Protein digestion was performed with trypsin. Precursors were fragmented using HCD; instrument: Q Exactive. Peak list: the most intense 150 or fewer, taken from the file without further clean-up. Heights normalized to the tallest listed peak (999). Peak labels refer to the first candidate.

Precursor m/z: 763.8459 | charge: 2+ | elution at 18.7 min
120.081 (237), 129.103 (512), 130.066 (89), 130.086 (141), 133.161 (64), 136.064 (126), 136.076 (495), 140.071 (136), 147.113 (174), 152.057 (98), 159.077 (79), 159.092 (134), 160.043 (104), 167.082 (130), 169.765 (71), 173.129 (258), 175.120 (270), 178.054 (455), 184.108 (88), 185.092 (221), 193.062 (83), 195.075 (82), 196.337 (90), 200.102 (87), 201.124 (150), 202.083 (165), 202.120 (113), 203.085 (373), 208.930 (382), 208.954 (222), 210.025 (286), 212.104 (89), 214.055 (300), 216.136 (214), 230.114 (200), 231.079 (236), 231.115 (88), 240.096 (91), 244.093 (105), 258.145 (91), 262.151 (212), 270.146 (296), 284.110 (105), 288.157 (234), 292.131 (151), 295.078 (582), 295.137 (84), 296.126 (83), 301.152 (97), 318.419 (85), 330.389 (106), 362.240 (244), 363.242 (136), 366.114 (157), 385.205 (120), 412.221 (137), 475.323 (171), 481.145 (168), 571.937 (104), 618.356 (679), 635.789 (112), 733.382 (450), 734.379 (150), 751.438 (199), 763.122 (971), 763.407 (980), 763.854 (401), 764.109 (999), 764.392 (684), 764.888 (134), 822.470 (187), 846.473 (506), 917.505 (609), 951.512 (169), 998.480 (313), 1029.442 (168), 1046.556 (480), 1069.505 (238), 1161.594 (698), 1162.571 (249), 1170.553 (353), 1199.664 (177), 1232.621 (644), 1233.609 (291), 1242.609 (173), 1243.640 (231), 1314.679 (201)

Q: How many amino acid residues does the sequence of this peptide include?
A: The peptide has 14 residues.

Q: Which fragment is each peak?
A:
  175.120 y1
  262.151 y2
  618.356 y6
  733.382 y7
  846.473 y8
  917.505 y9
  1046.556 y10
  1161.594 y11
  1232.621 y12
  295.078 b2
  366.114 b3
  481.145 b4
  231.079 b2-CH4SO
  258.145 int. SGL

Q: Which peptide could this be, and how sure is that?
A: {"M(ox)M(ox)ADEALDSGLVSR": 0.99}

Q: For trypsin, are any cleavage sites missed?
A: None were missed.

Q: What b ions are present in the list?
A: b2, b3 and b4.

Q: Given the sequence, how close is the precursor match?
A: Theoretical m/z = 763.8449, thus error = +1.3 ppm.

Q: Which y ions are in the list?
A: y1, y2, y6, y7, y8, y9, y10, y11 and y12.